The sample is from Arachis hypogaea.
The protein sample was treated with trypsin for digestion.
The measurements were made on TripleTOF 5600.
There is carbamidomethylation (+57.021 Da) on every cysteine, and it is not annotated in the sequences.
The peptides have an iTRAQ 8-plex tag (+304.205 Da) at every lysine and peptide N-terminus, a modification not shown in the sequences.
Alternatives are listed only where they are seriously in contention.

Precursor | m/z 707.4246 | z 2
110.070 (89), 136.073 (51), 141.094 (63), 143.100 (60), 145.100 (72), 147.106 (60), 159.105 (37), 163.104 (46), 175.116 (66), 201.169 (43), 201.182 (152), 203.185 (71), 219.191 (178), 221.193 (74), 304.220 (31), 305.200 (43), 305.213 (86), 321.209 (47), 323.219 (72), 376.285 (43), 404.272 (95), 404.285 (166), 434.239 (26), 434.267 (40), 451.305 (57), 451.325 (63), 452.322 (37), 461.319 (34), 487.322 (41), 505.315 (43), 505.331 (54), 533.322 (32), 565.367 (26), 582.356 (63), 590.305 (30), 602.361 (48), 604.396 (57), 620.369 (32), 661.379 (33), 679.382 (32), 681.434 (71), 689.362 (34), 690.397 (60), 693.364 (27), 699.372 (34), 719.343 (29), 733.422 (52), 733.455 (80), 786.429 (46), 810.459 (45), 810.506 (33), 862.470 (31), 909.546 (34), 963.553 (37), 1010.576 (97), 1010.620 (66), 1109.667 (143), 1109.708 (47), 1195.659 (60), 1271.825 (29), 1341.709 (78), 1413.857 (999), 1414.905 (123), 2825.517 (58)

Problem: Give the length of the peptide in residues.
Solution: 7 residues in total.

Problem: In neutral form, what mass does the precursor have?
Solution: Computed: 1412.835 Da. Method: (m/z − 1.00728) × 2.

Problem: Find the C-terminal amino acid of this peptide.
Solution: Lysine, i.e. K.

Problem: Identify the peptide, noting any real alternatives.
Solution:
  VTVEVMK [firm]

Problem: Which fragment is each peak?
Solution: {"cleaved tag": 305.213, "a1": 376.285, "b1": 404.285, "y1": 451.325, "b2-H2O": 487.322, "b2": 505.331, "y2": 582.356, "b3": 604.396, "y3": 681.434, "y4": 810.459, "y5": 909.546, "b6": 963.553, "y6": 1010.576, "precursor": 1413.857}

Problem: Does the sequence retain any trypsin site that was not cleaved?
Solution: Missed cleavages: none.

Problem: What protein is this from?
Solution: Spermidine hydroxycinnamoyl transferase (Ahy_B06g084204, A0A444YRC8), residues 228 to 234.

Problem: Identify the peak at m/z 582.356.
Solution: m/z 582.356, ion y2, the last 2 residues (MK), charge 1+.